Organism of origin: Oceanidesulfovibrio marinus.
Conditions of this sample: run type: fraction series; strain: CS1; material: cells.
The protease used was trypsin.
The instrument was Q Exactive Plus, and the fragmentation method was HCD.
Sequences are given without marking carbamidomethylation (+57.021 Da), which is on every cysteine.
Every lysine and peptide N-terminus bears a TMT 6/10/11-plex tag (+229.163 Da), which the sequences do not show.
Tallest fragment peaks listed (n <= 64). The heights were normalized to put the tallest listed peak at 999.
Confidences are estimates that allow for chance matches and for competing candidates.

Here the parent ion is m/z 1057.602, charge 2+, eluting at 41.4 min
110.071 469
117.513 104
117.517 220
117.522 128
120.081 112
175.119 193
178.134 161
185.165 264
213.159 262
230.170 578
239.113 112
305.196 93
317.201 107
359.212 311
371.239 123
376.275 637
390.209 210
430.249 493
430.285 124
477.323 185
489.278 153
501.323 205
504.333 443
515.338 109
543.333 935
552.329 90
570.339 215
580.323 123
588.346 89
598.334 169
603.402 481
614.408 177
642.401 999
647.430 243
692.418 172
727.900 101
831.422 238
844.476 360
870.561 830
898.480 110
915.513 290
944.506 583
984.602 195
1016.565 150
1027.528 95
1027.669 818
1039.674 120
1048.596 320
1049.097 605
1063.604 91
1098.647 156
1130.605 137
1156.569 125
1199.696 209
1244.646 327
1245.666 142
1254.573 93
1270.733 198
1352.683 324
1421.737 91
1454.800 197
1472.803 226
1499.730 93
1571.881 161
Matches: {"EAIVW(+15.99)ATNNPGIVQK": 0.90}
Mods: oxidation on W5; Calculated mass: 2113.1937 Da; Explained intensity: 60%; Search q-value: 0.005; Residues whose order the peaks leave open: P10-I12
Fragment matches: 642.401 b(4), 543.333 b(3), 870.561 y(6), 376.275 y(1), 1049.097 prec-17^2+, 230.170 intact tag, 430.249 b(2), 603.402 y(3), 504.333 y(2), 844.476 b(5), 1244.646 b(9), 1048.596 prec-18^2+, 359.212 b(1), 915.513 b(6), 185.165 internal-IV-28, 213.159 internal-IV, 1472.803 y(11), 1199.696 y(9), 1270.733 y(10), 1454.800 y(11)-18, 984.602 y(7), 614.408 a(4), 1571.881 y(12), 1098.647 y(8), 1016.565 b(7), 1130.605 b(8), 515.338 a(3), 727.900 y(11)-18^2+